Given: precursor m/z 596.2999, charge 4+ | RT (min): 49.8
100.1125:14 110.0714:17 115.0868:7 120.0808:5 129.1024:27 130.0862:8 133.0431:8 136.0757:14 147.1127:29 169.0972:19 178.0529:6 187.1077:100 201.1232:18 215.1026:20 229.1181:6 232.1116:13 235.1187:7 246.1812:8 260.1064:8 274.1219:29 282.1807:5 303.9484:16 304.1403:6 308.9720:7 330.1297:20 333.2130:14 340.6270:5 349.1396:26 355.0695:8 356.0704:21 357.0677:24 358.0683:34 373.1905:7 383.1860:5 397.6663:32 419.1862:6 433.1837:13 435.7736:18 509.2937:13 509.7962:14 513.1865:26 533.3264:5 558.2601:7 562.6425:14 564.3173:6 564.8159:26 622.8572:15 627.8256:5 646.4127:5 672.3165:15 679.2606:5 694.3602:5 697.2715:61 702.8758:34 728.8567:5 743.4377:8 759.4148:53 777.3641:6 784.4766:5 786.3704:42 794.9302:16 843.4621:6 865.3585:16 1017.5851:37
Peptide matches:
#1 SPHC(cam)TNPALC(cam)VQPHHITVSVK	firm
Monoisotopic mass: 2381.1733 Da; Mass error: -1.2 ppm; Observed mass: 2381.170 Da; Order not fixed by the main ion series: S1-N6, V11-Q12, P13-H15, T17-V18
What each peak is: 147.1127 = y1, 246.1812 = y2, 333.2130 = y3, 533.3264 = y5, 646.4127 = y6, 1017.5851 = y9, 509.2937 = y9²⁺, 622.8572 = y11²⁺, 702.8758 = y12²⁺, 759.4148 = y13²⁺, 794.9302 = y14²⁺, 843.4621 = y15²⁺, 562.6425 = y15³⁺, 697.2715 = b6, 349.1396 = b6²⁺, 397.6663 = b7²⁺, 865.3585 = b8, 433.1837 = b8²⁺, 129.1024 = y1-H2O, 130.0862 = y1-NH3, 564.3173 = y10-H2O²⁺, 564.8159 = y10-NH3²⁺, 694.3602 = y12-NH3²⁺, 304.1403 = b3-H2O, 679.2606 = b6-H2O, 340.6270 = b6-NH3²⁺, 169.0972 = int(PA), 187.1077 = int(VS), 201.1232 = int(TV), 232.1116 = int(C(cam)V-CO), 235.1187 = int(PH), 260.1064 = int(C(cam)V), 274.1219 = int(LC(cam)), 282.1807 = int(PAL), 373.1905 = int(LC(cam)V), 513.1865 = int(HC(cam)TN), 110.0714 = immonium H, 133.0431 = immonium C(cam), 509.7962 = y9²⁺ 13C

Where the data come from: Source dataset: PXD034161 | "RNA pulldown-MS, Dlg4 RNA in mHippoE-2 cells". Source species: Mus musculus. The study seeks RNA-binding proteins that prefer m6A-modified RNA, using a biotinylated RNA bait from a known m6A site in the Dlg4 (PSD-95) mRNA 3'-UTR. Lysates of a mouse hippocampal cell line were pulled down with m6A-RNA, unmodified A-RNA or no RNA, and the eluates were compared by proteomics. Sample conditions: strain: mHippoE-2; material: hippocampal cell line lysate; extract: RNA pulldown, streptavidin-agarose, biotin elution. The protease here was trypsin. The instrument was Q Exactive HF.